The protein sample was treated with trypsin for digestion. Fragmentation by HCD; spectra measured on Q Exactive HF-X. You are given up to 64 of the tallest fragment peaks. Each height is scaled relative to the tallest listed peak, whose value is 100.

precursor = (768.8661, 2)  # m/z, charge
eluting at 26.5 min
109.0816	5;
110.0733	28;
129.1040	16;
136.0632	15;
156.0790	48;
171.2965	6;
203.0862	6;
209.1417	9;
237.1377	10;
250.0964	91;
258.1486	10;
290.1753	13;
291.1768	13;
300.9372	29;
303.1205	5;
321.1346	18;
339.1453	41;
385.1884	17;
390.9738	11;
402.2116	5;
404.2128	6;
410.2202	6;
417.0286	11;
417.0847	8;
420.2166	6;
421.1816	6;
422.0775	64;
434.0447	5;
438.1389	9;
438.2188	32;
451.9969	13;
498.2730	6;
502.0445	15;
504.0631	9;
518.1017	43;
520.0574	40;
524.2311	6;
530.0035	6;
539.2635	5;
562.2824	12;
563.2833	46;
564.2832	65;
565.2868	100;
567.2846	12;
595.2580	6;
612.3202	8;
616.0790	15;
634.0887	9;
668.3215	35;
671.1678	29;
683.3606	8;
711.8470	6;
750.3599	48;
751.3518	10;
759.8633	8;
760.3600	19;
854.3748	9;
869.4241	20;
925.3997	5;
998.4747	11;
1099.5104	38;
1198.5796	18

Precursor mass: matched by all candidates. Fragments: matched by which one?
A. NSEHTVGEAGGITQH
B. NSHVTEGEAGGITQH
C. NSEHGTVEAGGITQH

Chosen: B (NSHVTEGEAGGITQH). The matched b and y ions number 10 for A, 14 for B and 9 for C.

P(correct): 0.99
Assignments:
110.0733,imm(H)
156.0790,y1
321.1346,b3-H2O
339.1453,b3
385.1884,y3
410.2202,a4
421.1816,b4-NH3
438.2188,b4
498.2730,y4
539.2635,b5
612.3202,y6
668.3215,y13^2+
683.3606,y7
711.8470,y14^2+
759.8633,precursor-H2O^2+
760.3600,precursor-NH3^2+
854.3748,b8
869.4241,y9
925.3997,b9
998.4747,y10
1099.5104,y11
1198.5796,y12